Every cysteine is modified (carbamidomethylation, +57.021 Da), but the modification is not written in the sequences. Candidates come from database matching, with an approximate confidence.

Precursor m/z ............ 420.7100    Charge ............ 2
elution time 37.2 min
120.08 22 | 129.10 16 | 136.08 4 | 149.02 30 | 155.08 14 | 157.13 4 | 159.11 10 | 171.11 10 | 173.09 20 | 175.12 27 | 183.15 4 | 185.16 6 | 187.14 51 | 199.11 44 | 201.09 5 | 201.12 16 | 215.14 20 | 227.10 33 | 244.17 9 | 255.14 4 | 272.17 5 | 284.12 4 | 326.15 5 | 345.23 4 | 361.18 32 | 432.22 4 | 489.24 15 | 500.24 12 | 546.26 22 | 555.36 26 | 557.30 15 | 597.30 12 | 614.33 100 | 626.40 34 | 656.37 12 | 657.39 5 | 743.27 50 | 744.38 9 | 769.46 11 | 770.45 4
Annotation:
m/z 175.12: y1
m/z 199.11: a2
m/z 227.10: b2
m/z 255.14: y2-NH3
m/z 272.17: y2
m/z 284.12: b3
m/z 557.30: y5
m/z 597.30: y6-NH3
m/z 614.33: y6
Best hit: PEGPTSPR
Est. probability: 90%
Could also be: none close
Mods: none
Formula: C35H57N11O13
Intensity explained: 33%
Source protein: Rho GTPase-activating protein 22 (ARHGAP22, Q7Z5H3)
Protein's organism: Homo sapiens
Precursor neutral mass: 839.405 Da
Order not fixed by the main ion series: P1-E2, P4-S6

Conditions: Sample species: Homo sapiens. Fragment ions were generated by HCD.